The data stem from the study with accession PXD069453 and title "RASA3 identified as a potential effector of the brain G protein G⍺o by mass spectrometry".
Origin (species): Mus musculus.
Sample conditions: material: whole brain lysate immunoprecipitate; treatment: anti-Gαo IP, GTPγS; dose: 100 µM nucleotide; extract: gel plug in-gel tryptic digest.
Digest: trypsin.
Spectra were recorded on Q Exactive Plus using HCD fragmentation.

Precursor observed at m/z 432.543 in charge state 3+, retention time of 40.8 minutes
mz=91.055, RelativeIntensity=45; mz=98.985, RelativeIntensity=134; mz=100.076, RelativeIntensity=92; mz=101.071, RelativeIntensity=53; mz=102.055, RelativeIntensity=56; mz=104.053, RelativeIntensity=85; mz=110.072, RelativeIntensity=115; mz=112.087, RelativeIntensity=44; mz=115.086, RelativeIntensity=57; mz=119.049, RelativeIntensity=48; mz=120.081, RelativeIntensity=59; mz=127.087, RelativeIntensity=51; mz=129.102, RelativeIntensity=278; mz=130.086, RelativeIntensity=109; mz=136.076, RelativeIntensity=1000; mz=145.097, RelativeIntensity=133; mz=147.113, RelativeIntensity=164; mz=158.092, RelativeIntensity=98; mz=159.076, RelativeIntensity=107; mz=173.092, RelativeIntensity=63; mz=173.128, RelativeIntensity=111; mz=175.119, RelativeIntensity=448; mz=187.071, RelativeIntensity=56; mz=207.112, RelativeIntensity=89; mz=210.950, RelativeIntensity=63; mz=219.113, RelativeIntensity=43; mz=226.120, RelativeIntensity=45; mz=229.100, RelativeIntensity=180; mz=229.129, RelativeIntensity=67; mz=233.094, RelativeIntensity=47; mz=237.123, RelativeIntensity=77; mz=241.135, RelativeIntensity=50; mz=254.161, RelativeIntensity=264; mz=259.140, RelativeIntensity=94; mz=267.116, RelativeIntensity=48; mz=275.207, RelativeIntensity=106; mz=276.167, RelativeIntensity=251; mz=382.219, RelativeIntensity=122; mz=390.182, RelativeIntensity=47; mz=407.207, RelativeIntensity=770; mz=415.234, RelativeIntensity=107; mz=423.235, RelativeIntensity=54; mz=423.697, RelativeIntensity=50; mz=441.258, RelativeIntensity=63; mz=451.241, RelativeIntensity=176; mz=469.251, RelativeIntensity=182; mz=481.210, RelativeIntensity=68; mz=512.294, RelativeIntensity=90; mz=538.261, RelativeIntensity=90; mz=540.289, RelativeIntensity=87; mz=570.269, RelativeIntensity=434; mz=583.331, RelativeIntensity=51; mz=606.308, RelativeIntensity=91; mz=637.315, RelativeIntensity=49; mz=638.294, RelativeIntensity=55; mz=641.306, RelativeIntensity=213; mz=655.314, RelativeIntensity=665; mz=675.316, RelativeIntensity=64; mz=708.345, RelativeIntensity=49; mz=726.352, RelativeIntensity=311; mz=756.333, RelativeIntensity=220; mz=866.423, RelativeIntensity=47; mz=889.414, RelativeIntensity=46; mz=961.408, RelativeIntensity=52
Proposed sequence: RPQSADAYMTR
Match probability: 99%
Modifications: none | Formula: C53H86N18O18S | Theoretical neutral mass: 1294.6088 Da | Explained intensity: 67% | Backbone bonds with an ion: 9 of 10 | Residues whose order the peaks leave open: R1-P2
Peak identities:
mz=91.055, RelativeIntensity=45, label=unassigned; mz=98.985, RelativeIntensity=134, label=unassigned; mz=100.076, RelativeIntensity=92, label=unassigned; mz=101.071, RelativeIntensity=53, label=imm(Q); mz=102.055, RelativeIntensity=56, label=unassigned; mz=104.053, RelativeIntensity=85, label=imm(M); mz=110.072, RelativeIntensity=115, label=unassigned; mz=112.087, RelativeIntensity=44, label=imm(R-NH3); mz=115.086, RelativeIntensity=57, label=unassigned; mz=119.049, RelativeIntensity=48, label=unassigned; mz=120.081, RelativeIntensity=59, label=unassigned; mz=127.087, RelativeIntensity=51, label=unassigned; mz=129.102, RelativeIntensity=278, label=unassigned; mz=130.086, RelativeIntensity=109, label=unassigned; mz=136.076, RelativeIntensity=1000, label=imm(Y); mz=145.097, RelativeIntensity=133, label=unassigned; mz=147.113, RelativeIntensity=164, label=unassigned; mz=158.092, RelativeIntensity=98, label=y1-NH3; mz=159.076, RelativeIntensity=107, label=SA internal; mz=173.092, RelativeIntensity=63, label=unassigned; mz=173.128, RelativeIntensity=111, label=unassigned; mz=175.119, RelativeIntensity=448, label=y1; mz=187.071, RelativeIntensity=56, label=AD internal; mz=207.112, RelativeIntensity=89, label=unassigned; mz=210.950, RelativeIntensity=63, label=unassigned; mz=219.113, RelativeIntensity=43, label=unassigned; mz=226.120, RelativeIntensity=45, label=PQ internal; mz=229.100, RelativeIntensity=180, label=unassigned; mz=229.129, RelativeIntensity=67, label=unassigned; mz=233.094, RelativeIntensity=47, label=MT internal; mz=237.123, RelativeIntensity=77, label=unassigned; mz=241.135, RelativeIntensity=50, label=unassigned; mz=254.161, RelativeIntensity=264, label=b2; mz=259.140, RelativeIntensity=94, label=y2-NH3; mz=267.116, RelativeIntensity=48, label=unassigned; mz=275.207, RelativeIntensity=106, label=unassigned; mz=276.167, RelativeIntensity=251, label=y2; mz=382.219, RelativeIntensity=122, label=b3; mz=390.182, RelativeIntensity=47, label=y3-NH3; mz=407.207, RelativeIntensity=770, label=y3; mz=415.234, RelativeIntensity=107, label=unassigned; mz=423.235, RelativeIntensity=54, label=unassigned; mz=423.697, RelativeIntensity=50, label=unassigned; mz=441.258, RelativeIntensity=63, label=a4; mz=451.241, RelativeIntensity=176, label=b4-H2O; mz=469.251, RelativeIntensity=182, label=b4; mz=481.210, RelativeIntensity=68, label=unassigned; mz=512.294, RelativeIntensity=90, label=a5; mz=538.261, RelativeIntensity=90, label=unassigned; mz=540.289, RelativeIntensity=87, label=b5; mz=570.269, RelativeIntensity=434, label=y4; mz=583.331, RelativeIntensity=51, label=unassigned; mz=606.308, RelativeIntensity=91, label=unassigned; mz=637.315, RelativeIntensity=49, label=unassigned; mz=638.294, RelativeIntensity=55, label=b6-NH3; mz=641.306, RelativeIntensity=213, label=y5; mz=655.314, RelativeIntensity=665, label=b6; mz=675.316, RelativeIntensity=64, label=unassigned; mz=708.345, RelativeIntensity=49, label=b7-H2O; mz=726.352, RelativeIntensity=311, label=b7; mz=756.333, RelativeIntensity=220, label=y6; mz=866.423, RelativeIntensity=47, label=unassigned; mz=889.414, RelativeIntensity=46, label=b8; mz=961.408, RelativeIntensity=52, label=unassigned